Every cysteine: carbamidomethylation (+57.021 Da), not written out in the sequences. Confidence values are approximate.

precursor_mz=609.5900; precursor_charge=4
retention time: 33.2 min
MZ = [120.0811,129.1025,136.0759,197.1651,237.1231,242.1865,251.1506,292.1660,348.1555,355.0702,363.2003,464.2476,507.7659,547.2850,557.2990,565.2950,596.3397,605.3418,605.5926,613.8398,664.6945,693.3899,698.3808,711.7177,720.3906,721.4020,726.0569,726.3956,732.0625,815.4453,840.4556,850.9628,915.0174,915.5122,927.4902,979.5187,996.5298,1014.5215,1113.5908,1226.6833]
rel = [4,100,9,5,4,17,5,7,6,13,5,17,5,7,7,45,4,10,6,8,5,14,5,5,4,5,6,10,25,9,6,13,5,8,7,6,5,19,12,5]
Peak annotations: 565.2950 [y5], 732.0625 [y20³⁺], 1014.5215 [y9], 242.1865 [b2], 464.2476 [y4], 693.3899 [y6], 850.9628 [y16²⁺], 1113.5908 [y10], 605.3418 [b11²⁺], 815.4453 [y15²⁺], 136.0759 [imm Y], 613.8398 [y11²⁺], 915.5122 [y17²⁺ isotope], 547.2850 [y5-H2O], 927.4902 [y8], 557.2990 [y10²⁺], 292.1660 [internal YK], 840.4556 [y7], 363.2003 [y3], 1226.6833 [y11], 915.0174 [y17²⁺], 507.7659 [y9²⁺], 664.6945 [y18³⁺], 721.4020 [y13²⁺], 698.3808 [y19³⁺], 120.0811 [imm F], 596.3397 [b11-H2O²⁺]
Candidate: LKTTYKASTSKIVSSFKTTTSR 90%
Modifications: none; Cleavages seen: 16 of 21; Organism: Homo sapiens; Measured neutral mass: 2434.331 Da; Stretches of unproven order: L1-K2, S8-T9, S10-K11, T20-R22

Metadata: Sample: Homo sapiens. Proteins were proteolysed with trypsin. MS/MS fragmentation: HCD.